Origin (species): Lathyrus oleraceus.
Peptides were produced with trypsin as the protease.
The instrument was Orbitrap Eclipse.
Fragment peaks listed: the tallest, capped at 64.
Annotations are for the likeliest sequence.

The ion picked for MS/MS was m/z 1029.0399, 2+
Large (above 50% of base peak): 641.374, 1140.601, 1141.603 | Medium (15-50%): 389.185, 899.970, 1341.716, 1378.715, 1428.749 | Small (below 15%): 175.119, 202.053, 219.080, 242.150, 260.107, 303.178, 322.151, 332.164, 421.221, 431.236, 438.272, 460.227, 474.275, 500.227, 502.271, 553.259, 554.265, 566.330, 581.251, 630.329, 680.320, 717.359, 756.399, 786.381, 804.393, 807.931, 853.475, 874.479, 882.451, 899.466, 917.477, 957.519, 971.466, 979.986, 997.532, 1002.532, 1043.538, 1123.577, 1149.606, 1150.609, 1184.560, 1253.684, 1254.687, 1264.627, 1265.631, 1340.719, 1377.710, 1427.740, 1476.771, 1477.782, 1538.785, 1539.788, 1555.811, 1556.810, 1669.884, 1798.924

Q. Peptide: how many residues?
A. 19 residues long.

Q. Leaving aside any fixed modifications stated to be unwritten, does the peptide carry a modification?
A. Yes, modified as follows: oxidation on M4.

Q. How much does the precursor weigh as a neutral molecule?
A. The neutral mass is 2056.065 Da, from (m/z − 1.00728) × 2.

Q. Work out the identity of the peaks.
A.
y1	175.119
y2	303.178
y3	431.236
y5	641.374
y6	756.399
y10	1140.601
y11	1253.684
y12	1340.719
y13	1427.740
y14	1555.811
b3	242.150
b4	389.185
b5	502.271
b6	630.329
b7	717.359
b8	804.393
b9	917.477
y10-NH3	1123.577
y14-NH3	1538.785
b5-CH4SO	438.272
b6-CH4SO	566.330
b8-H2O	786.381
b9-CH4SO	853.475
b9-H2O	899.466
a5	474.275
int. AM(+15.99)	219.080
int. IAM(+15.99)	332.164
y10 13C	1141.603
y11 13C	1254.687
y14-NH3 13C	1539.788

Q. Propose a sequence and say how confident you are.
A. GIAM(+15.99)LQSSLPSTVDPLQQR
Probability: 99%
Looks chimeric with: VC(+57.02)PSHVLDFQPGEAFVVR, 2+, precursor 1029.02. Ions: b2 260.107, b5 581.251, b6 680.320, y8 874.479, y9 1002.532, y10 1149.606, y11 1264.627, y12 1377.710